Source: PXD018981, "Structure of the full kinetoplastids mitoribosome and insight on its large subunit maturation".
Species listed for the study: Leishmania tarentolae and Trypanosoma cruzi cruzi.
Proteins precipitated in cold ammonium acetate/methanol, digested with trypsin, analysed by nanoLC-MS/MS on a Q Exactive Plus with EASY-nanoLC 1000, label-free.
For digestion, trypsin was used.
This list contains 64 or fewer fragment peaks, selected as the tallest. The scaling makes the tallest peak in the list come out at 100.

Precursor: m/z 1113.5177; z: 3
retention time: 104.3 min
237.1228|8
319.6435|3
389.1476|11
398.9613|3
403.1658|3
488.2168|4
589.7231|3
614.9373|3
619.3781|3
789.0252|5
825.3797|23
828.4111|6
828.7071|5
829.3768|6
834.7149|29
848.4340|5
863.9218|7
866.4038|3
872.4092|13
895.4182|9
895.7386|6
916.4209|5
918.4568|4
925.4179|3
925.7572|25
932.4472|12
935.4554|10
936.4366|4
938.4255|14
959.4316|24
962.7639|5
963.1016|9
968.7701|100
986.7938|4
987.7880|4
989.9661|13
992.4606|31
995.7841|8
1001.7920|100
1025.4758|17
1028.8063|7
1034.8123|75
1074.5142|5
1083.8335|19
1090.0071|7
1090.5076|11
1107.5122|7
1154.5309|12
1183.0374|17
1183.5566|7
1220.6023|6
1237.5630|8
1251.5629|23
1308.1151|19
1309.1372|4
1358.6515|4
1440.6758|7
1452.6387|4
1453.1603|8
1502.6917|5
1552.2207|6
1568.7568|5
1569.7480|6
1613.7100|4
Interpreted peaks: 237.1228: y2 +FA, 848.4340: b8, 935.4554: b9 +S, 1220.6023: b12 +PST, 1440.6758: b14 +GY, 1568.7568: b15 +K, 828.4111: b16++ +S, 863.9218: b17++ +A, 932.4472: b18++ +H, 989.9661: b19++ +D, 1025.4758: b20++ +A, 1090.0071: b21++ +E, 1154.5309: b22++ +E, 1183.0374: b23++ +G, 1251.5629: b24++ +H, 1308.1151: b25++ +I, 1452.6387: b27++ +C(+57.02)E, 1237.5630: y23-NH3++, 1107.5122: prec-H2O+++, 389.1476: int. C(+57.02)EV, 403.1658: int. IC(+57.02)E, 488.2168: int. C(+57.02)EVV, 1090.5076: b21++ isotope, 1569.7480: b15 isotope
Matches:
- YAGREISASPSTGYKSAHDAEEGHIC(+57.02)EVVFA (very strong)
Modified residues: carbamidomethylation on C26
Theoretical neutral mass: 3337.5310 Da
Share of listed intensity explained: 28%
Cleavages seen: 17 of 30
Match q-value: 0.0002
Observed mass: 3337.531 Da